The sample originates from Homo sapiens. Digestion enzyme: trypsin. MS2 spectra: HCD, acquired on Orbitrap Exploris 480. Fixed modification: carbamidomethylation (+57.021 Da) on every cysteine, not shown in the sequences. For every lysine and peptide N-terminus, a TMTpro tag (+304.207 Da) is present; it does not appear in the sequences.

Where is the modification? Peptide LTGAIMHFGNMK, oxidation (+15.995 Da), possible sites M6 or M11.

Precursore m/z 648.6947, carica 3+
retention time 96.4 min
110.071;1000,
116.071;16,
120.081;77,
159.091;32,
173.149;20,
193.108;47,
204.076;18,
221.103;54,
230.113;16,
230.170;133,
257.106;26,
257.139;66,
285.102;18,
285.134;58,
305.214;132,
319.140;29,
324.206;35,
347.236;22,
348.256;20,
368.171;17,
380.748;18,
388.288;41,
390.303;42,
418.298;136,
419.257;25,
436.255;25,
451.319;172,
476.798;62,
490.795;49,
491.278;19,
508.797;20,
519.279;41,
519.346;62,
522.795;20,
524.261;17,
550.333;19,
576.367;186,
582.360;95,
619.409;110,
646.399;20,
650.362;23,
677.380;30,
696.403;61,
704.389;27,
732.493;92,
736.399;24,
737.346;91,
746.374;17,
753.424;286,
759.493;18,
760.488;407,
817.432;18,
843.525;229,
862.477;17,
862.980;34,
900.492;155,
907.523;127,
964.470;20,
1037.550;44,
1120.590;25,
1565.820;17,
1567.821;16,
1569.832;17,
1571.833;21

The site is M6, and the peptide is written LTGAIM[+15.9949]HFGNMK. A fit to y4 at 753.424, y5 at 900.492 and b6 at 907.523 is obtained with M6 and not with M11.

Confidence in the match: 0.99
Fragment annotation:
| m/z | ion |
|---|---|
| 110.071 | immonium H |
| 760.488 | b5 |
| 753.424 | y4 |
| 843.525 | b6-CH4SO |
| 576.367 | b3 |
| 451.319 | y1 |
| 900.492 | y5 |
| 418.298 | b1 |
| 305.214 | tag ion |
| 907.523 | b6 |
| 582.360 | y2 |
| 732.493 | a5 |
| 120.081 | immonium F |
| 257.139 | int(HF-CO) |
| 519.346 | b2 |
| 696.403 | y3 |
| 285.134 | int(HF) |
| 1037.550 | y6 |
| 390.303 | a1 |
| 519.279 | y6(2+) |
| 319.140 | int(FGN) |
| 257.106 | int(M[+15.9949]H-CO) |
| 1120.590 | y7-CH4SO |
| 736.399 | y4-NH3 |
| 522.795 | b7(2+) |
| 285.102 | int(M[+15.9949]H) |
| 230.113 | int(TGA) |